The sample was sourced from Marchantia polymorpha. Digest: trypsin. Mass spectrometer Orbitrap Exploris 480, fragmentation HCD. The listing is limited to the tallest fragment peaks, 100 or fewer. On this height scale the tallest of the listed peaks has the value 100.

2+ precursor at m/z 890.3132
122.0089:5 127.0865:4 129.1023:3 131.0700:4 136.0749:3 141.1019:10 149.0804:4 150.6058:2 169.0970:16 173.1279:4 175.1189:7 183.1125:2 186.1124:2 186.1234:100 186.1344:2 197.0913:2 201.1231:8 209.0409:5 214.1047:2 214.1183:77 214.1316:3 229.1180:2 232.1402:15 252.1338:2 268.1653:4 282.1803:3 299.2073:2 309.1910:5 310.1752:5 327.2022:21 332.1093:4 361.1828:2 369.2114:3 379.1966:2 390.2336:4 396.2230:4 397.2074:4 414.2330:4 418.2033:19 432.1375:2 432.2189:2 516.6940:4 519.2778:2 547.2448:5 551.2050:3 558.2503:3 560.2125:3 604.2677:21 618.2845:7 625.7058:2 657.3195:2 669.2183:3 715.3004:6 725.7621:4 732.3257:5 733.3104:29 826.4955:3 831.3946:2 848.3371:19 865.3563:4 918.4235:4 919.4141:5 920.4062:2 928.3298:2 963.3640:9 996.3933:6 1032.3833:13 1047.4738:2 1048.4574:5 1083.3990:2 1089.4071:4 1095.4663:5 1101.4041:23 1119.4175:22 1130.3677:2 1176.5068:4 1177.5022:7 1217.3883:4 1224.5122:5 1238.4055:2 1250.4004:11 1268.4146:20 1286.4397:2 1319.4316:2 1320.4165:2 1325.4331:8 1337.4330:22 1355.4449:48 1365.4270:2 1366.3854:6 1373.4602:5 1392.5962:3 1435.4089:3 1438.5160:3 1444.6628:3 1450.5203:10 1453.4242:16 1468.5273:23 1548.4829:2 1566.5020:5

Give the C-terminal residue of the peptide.
R = arginine.

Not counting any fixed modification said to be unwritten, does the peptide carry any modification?
Yes. On the peptide: methylthio (MMTS) blocking on C5 and phosphorylation on S7.

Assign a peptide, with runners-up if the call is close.
NVLSC[+45.9877]SS[+79.9663]DDEGEGEGR [99%]

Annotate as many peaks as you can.
- internal LS-28, 173.13
- y(1), 175.12
- internal LS-18, 183.11
- a(2), 186.12
- b(2)-17, 197.09
- internal LS, 201.12
- b(2), 214.12
- y(2)-18, 214.13
- y(2), 232.14
- a(3), 299.21
- b(3)-18, 309.19
- b(3)-17, 310.18
- b(3), 327.20
- y(3), 361.18
- b(4)-18, 396.22
- b(4)-17, 397.21
- b(4), 414.23
- y(4), 418.20
- y(10)-98^2, 516.69
- y(5), 547.24
- y(11)-98^2, 560.21
- y(6), 604.27
- y(7)-18, 715.30
- y(7), 733.31
- y(8), 848.34
- y(9), 963.36
- y(10)-98, 1032.38
- y(11)-98, 1119.42
- y(10), 1130.37
- y(11), 1217.39
- y(12)-98, 1268.41
- y(13)-98, 1355.44
- y(12), 1366.39
- y(13)-18, 1435.41
- b(14)-98, 1450.52
- y(13), 1453.42
- y(14)-98, 1468.53
- b(14), 1548.48
- y(14), 1566.50

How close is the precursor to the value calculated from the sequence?
The computed m/z is 890.3135; the error is therefore -0.3 ppm.

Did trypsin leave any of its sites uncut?
No missed cleavages.

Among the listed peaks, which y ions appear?
y1, y2, y3, y4, y5, y6, y7, y8, y9, y10, y11, y12, y13 and y14.